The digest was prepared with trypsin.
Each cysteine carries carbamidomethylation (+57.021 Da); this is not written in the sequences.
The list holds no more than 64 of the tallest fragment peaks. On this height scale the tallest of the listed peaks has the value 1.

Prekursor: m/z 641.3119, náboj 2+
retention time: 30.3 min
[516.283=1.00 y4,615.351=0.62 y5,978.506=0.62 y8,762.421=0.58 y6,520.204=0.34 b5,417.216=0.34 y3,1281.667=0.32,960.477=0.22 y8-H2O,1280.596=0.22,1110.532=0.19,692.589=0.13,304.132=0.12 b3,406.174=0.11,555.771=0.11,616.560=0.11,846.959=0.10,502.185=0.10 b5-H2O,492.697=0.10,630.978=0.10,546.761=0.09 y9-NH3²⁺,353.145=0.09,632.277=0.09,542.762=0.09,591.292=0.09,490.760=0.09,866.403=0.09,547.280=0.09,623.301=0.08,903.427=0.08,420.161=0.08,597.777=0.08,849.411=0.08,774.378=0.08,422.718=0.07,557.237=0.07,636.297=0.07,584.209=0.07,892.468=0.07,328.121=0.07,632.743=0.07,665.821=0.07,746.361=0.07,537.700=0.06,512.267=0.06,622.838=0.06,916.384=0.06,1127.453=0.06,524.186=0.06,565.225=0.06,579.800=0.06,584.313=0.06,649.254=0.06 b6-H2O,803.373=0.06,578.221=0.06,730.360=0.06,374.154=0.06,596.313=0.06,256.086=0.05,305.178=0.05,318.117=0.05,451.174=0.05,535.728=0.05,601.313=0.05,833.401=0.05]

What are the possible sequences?
TAMSEFVVQNR (0.99)

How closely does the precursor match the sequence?
Computed m/z 641.3164, giving -7.1 ppm error.

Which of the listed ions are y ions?
y3, y4, y5, y6 and y8.

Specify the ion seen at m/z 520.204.
Ion b5 is the peak at m/z 520.204: the first 5 residues (TAMSE), charge 1+.